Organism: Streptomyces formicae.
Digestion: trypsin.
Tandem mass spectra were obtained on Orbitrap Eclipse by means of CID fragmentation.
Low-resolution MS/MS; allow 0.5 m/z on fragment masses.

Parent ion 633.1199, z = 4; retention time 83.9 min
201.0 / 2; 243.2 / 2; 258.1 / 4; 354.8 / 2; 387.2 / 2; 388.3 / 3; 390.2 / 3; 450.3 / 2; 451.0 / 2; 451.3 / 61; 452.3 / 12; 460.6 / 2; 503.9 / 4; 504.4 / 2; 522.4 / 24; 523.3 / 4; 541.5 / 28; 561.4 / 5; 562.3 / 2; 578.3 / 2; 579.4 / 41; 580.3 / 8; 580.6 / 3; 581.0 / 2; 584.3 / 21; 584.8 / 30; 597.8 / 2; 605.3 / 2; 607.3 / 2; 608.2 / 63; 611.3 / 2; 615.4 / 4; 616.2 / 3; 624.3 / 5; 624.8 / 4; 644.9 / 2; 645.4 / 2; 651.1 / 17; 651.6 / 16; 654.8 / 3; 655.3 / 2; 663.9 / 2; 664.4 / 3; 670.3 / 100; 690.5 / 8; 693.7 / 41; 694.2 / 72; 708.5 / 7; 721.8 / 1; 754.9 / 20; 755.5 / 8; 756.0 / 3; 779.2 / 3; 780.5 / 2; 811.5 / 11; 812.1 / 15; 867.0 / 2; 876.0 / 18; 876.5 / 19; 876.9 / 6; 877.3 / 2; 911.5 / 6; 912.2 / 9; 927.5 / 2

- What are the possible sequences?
  [TMTpro]-K[TMTpro]LETDLAELEAEGAK[TMTpro], confident

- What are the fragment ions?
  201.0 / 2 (?); 243.2 / 2 (?); 258.1 / 4 (?); 354.8 / 2 (y4(2+)); 387.2 / 2 (?); 388.3 / 3 (?); 390.2 / 3 (?); 450.3 / 2 (?); 451.0 / 2 (?); 451.3 / 61 (y1); 452.3 / 12 (y1 isotope); 460.6 / 2 (?); 503.9 / 4 (?); 504.4 / 2 (?); 522.4 / 24 (y2); 523.3 / 4 (y2 isotope); 541.5 / 28 (?); 561.4 / 5 (y3-H2O); 562.3 / 2 (y3-H2O isotope); 578.3 / 2 (?); 579.4 / 41 (y3); 580.3 / 8 (y3 isotope); 580.6 / 3 (?); 581.0 / 2 (?); 584.3 / 21 (?); 584.8 / 30 (?); 597.8 / 2 (?); 605.3 / 2 (?); 607.3 / 2 (?); 608.2 / 63 (?); 611.3 / 2 (?); 615.4 / 4 (?); 616.2 / 3 (?); 624.3 / 5 (?); 624.8 / 4 (?); 644.9 / 2 (?); 645.4 / 2 (?); 651.1 / 17 (?); 651.6 / 16 (?); 654.8 / 3 (?); 655.3 / 2 (?); 663.9 / 2 (?); 664.4 / 3 (?); 670.3 / 100 (?); 690.5 / 8 (b7(2+) or y4-H2O); 693.7 / 41 (?); 694.2 / 72 (?); 708.5 / 7 (y4); 721.8 / 1 (?); 754.9 / 20 (b8(2+)); 755.5 / 8 (?); 756.0 / 3 (?); 779.2 / 3 (?); 780.5 / 2 (?); 811.5 / 11 (b9(2+)); 812.1 / 15 (?); 867.0 / 2 (?); 876.0 / 18 (?); 876.5 / 19 (b10(2+)); 876.9 / 6 (?); 877.3 / 2 (?); 911.5 / 6 (b11(2+)); 912.2 / 9 (?); 927.5 / 2 (?)

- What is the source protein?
  DNA-directed RNA polymerase subunit beta' (rpoC, A0A291QEE4), residues 176 to 190.

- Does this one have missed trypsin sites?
  1: after K1.

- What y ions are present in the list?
  y1, y2, y3 and y4.